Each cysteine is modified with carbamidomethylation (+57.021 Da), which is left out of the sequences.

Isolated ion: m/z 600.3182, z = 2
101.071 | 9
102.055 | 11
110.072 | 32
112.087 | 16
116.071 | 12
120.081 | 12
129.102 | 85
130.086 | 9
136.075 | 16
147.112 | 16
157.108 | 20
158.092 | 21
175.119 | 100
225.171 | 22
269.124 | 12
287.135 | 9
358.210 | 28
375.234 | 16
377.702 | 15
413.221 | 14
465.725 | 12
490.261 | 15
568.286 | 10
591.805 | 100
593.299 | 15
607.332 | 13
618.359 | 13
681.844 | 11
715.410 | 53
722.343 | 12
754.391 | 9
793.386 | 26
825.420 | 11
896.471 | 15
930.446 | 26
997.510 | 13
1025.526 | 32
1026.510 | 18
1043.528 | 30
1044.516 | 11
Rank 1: RLHAEFAAER
Est. probability: 0.99
Elemental formula: C52H82N18O15
Share of listed intensity explained: 62%
Bond coverage: 9 of 9
Taxon: Homo sapiens
Neutral mass: 1198.622 Da
Order not shown by the fragments: none
What each peak is: 591.81 = prec-NH3^2+, 175.12 = y1, 1025.53 = b9, 110.07 = Imm-H, 1043.53 = y9, 930.45 = y8, 793.39 = y7, 158.09 = y1-NH3, 157.11 = y1-H2O, 1026.51 = y9-NH3, 112.09 = Imm-R-NH3, 593.30 = y5, 896.47 = b8, 377.70 = b6^2+, 413.22 = b7^2+, 607.33 = b5, 465.73 = y8^2+, 722.34 = y6, 120.08 = Imm-F, 825.42 = b7, 102.06 = Imm-E, 754.39 = b6, 287.14 = y2-NH3

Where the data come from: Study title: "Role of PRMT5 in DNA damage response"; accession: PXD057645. The sample comes from Homo sapiens. Sample details: treatment: untreated. Proteins were digested with trypsin. Instrument used: Orbitrap Exploris 240. Fragmentation used: HCD.